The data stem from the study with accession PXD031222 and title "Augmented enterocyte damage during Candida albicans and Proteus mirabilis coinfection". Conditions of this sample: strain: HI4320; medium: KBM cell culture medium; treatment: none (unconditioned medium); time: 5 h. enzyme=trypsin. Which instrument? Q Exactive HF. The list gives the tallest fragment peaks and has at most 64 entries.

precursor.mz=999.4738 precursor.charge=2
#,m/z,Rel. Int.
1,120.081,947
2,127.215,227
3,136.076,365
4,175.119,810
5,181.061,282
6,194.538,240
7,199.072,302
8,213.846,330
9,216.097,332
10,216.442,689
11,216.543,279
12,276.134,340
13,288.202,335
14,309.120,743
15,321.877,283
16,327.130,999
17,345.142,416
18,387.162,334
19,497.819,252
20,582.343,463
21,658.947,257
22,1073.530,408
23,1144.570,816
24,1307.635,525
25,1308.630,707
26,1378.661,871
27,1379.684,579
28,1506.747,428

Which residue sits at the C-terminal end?
That is arginine (R).

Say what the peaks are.
y1 +R = 175.119, y2 +I = 288.202, y4 +FF = 582.343, y8 = 1073.530, y9 +A = 1144.570, y10 +Y = 1307.635, y11 +A = 1378.661, y12 +Q = 1506.747, b3 +ESQ = 345.142, b2-H2O = 199.072, b3-H2O = 327.130, internal-SQ = 216.097, internal-QF = 276.134, immonium F = 120.081, immonium Y = 136.076, y10 M+1 = 1308.630

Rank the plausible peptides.
ESQFQAYATFNEFFIR 0.99

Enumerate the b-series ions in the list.
b3.

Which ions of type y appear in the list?
y1, y2, y4, y8, y9, y10, y11 and y12.

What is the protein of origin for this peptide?
Phosphatidylserine decarboxylase proenzyme (psd, B4F1Z5, Proteus mirabilis), residues 53 to 68.

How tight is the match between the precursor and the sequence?
The deviation from the calculated m/z of 999.4732 is +0.6 ppm.